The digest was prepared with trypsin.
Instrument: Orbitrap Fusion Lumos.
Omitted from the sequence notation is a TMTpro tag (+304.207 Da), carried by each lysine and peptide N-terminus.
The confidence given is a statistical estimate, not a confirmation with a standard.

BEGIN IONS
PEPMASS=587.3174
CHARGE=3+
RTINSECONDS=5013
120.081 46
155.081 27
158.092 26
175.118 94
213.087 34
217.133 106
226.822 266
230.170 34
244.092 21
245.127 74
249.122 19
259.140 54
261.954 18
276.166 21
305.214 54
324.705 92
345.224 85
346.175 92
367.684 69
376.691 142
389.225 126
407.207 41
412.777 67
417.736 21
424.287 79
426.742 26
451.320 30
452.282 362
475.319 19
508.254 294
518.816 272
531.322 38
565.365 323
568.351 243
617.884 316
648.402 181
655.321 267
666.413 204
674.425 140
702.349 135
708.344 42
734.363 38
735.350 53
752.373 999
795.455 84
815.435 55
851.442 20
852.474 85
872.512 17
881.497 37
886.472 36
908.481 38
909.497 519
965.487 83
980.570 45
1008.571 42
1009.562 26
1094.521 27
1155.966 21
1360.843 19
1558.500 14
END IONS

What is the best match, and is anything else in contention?
#1 FLTEGGVPFTMTR 99%

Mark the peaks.
y6+ 752.373 | b6+ 909.497 | b1+ 452.282 | b2+ 565.365 | y4+ 508.254 | y5+ 655.321 | b3+ 666.413 | b3-H2O+ 648.402 | y6++ 376.691 | PF-CO internal 217.133 | y1+ 175.118 | PFT internal 346.175 | b5+ 852.474 | b4+ 795.455 | y9+ 965.487 | a1+ 424.287 | PF internal 245.127 | y6-H2O++ 367.684 | y2-NH3+ 259.140 | whole tag 305.214 | y6-NH3+ 735.350 | Imm-F 120.081 | a7+ 980.570 | b7+ 1008.571 | y3+ 407.207 | y6-H2O+ 734.363 | a6+ 881.497 | y10+ 1094.521 | y1-NH3+ 158.092 | EGG internal 244.092 | y2+ 276.166 | y7+ 851.442 | FT internal 249.122

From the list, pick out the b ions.
b1, b2, b3, b4, b5, b6 and b7.

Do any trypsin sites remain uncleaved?
Missed sites: 0.

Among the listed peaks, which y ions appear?
y1, y2, y3, y4, y5, y6, y7, y9 and y10.

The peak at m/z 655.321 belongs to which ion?
The ion observed at m/z 655.321 is y5+. It represents the last 5 residues (FTMTR), charge 1+.